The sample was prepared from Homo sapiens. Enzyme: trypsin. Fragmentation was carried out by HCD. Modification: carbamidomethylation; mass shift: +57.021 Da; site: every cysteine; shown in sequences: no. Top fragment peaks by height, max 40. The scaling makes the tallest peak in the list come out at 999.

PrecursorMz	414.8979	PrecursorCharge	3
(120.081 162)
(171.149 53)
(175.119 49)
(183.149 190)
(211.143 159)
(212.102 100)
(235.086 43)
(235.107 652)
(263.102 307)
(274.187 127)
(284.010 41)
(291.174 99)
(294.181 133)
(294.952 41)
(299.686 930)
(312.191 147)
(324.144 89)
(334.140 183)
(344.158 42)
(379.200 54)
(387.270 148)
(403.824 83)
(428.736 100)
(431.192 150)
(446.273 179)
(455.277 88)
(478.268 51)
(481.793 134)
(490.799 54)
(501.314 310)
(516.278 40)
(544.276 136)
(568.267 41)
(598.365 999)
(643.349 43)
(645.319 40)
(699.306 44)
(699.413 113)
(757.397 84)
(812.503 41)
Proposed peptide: DFAPLTPNIVR
Confidence: confident
Modified residues: none
Monoisotopic mass: 1241.6768 Da
From protein: Protein VAC14 homolog (VAC14, Q08AM6)
Neutral mass: 1241.672 Da
Peak labels: 120.081 immonium F, 175.119 y1, 183.149 int(PL-CO), 211.143 int(PL), 212.102 int(PN), 235.107 a2, 263.102 b2, 274.187 y2, 291.174 y5-NH3++, 294.181 int(PLT-H2O), 299.686 y5++, 312.191 int(PLT), 334.140 b3, 387.270 y3, 431.192 b4, 446.273 y8-H2O++, 455.277 y8++, 481.793 y9-H2O++, 490.799 y9++, 501.314 y4, 516.278 a5, 544.276 b5, 598.365 y5, 645.319 b6, 699.413 y6, 812.503 y7